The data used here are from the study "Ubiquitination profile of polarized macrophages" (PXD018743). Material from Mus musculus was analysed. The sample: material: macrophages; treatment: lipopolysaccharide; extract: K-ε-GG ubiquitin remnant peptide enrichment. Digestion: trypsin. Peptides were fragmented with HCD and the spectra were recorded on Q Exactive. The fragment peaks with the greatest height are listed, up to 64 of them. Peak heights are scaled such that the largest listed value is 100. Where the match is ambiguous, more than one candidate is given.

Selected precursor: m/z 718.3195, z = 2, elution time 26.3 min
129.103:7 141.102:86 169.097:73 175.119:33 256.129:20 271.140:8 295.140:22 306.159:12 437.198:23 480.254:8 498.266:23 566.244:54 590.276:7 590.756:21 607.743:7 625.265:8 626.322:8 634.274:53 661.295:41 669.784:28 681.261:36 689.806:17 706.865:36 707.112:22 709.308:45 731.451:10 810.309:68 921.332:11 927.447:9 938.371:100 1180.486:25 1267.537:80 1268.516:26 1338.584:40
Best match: PASK(+114.04)QEDEMMR (confidence 99%)
Mods: a diglycine remnant of ubiquitin on K4; Error: +0.9 ppm; Matched intensity: 80%; Bonds covered: 10 of 10; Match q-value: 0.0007; Source protein: Actin-related protein 2/3 complex subunit 3 (Arpc3, Q9JM76); Position in protein: 120-130; Protein's organism: Mus musculus; Neutral mass: 1434.624 Da
Assigned peaks: y1 at 175.119; y2 at 306.159; y3 at 437.198; y4 at 566.244; y5 at 681.261; y6 at 810.309; y7 at 938.371; y8 at 1180.486; y8(2+) at 590.756; y9 at 1267.537; y9(2+) at 634.274; y10 at 1338.584; y10(2+) at 669.784; b2 at 169.097; b3 at 256.129; b4 at 498.266; b5 at 626.322; y7-NH3 at 921.332; y9-H2O(2+) at 625.265; b4-H2O at 480.254; a2 at 141.102; precursor-H2O(2+) at 709.308